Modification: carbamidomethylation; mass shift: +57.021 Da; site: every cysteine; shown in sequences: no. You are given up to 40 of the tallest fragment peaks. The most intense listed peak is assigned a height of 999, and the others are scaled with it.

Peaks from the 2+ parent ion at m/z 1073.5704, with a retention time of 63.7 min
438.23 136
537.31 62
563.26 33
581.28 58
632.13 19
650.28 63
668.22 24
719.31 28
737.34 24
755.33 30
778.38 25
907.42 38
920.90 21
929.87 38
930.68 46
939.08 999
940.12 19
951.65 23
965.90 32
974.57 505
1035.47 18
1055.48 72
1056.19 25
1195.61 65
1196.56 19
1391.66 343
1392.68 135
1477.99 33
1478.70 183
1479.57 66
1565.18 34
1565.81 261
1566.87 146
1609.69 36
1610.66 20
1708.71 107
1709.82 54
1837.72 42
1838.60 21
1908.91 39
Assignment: VVAPTISSPVCQEQLVEAGR(+6), almost certain
Modifications: a heavy SILAC label on R20 | Monoisotopic mass: 2145.1195 Da | Precursor mass error: +3.1 ppm | Protein match: Talin-1 (Tln1, P26039) | Taxon: Mus musculus | Precursor neutral mass: 2145.126 Da
Annotation:
438.23: y4
537.31: y5
778.38: y7
907.42: y8
1035.47: y9
1195.61: y10
1391.66: y12
1478.70: y13
1565.81: y14
939.08: y17²⁺
974.57: y18²⁺
581.28: b6
668.22: b7
755.33: b8
951.65: b10
1609.69: b15
1708.71: b16
1837.72: b17
1908.91: b18
929.87: y17-H2O²⁺
563.26: b6-H2O
737.34: b8-H2O
1196.56: y10 13C
1392.68: y12 13C
1566.87: y14 13C
1610.66: b15 13C
1709.82: b16 13C
1838.60: b17 13C

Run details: The sample analysed here came from Mus musculus. Conditions of this sample: strain: TtT/GF; material: cultured cells; silac mix: vehicle (light) and SB431542 TGFβ receptor I inhibitor (heavy); fraction: fraction 4. Enzyme used for proteolysis: trypsin. The instrument was LTQ Orbitrap. Fragment m/z values are accurate only to about 0.5.